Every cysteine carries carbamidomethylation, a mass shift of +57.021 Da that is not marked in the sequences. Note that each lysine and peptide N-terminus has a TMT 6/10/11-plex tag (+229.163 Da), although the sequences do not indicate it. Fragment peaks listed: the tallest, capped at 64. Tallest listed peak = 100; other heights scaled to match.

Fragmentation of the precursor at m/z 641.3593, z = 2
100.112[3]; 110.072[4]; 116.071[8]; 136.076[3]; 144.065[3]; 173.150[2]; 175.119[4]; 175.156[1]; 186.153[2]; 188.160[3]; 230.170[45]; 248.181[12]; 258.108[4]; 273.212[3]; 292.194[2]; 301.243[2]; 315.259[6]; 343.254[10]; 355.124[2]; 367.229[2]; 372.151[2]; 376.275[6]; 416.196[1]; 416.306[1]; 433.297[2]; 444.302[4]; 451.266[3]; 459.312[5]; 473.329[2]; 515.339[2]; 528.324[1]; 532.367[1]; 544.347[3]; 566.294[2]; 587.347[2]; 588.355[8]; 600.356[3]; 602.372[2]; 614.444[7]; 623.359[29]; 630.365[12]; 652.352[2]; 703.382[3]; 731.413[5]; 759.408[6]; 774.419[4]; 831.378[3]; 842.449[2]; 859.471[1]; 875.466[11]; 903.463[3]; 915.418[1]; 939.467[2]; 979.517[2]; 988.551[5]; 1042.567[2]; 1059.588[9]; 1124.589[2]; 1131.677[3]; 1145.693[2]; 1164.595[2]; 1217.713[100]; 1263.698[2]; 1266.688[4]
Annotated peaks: 376.275 [y1 +K], 652.352 [y3 +EM(+15.99)], 939.467 [y6 +TAD], 343.254 [b1 +L], 444.302 [b2 +T], 515.339 [b3 +A], 630.365 [b4 +D], 759.408 [b5 +E], 459.312 [y2-CH4SO], 588.355 [y3-CH4SO], 703.382 [y4-CH4SO], 774.419 [y5-CH4SO], 875.466 [y6-CH4SO], 842.449 [b6-CH4SO], 315.259 [a1], 416.306 [a2], 602.372 [a4], 731.413 [a5], 230.170 [intact tag]
Possible peptides:
* LTADEM(+15.99)K | probable
Modifications: oxidation on M6 | Formula: C49[13C]8H98N10[15N]2O18S | Explained intensity: 34% | Cleavages seen: 6 of 6

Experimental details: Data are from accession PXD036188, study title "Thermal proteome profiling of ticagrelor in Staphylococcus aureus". Species sampled: Staphylococcus aureus. Experimental condition: tmt mix: ticagrelor doses and temperatures (2D thermal proteome profiling). Cleavage enzyme: trypsin. The mass spectrometer used for acquisition was Q Exactive.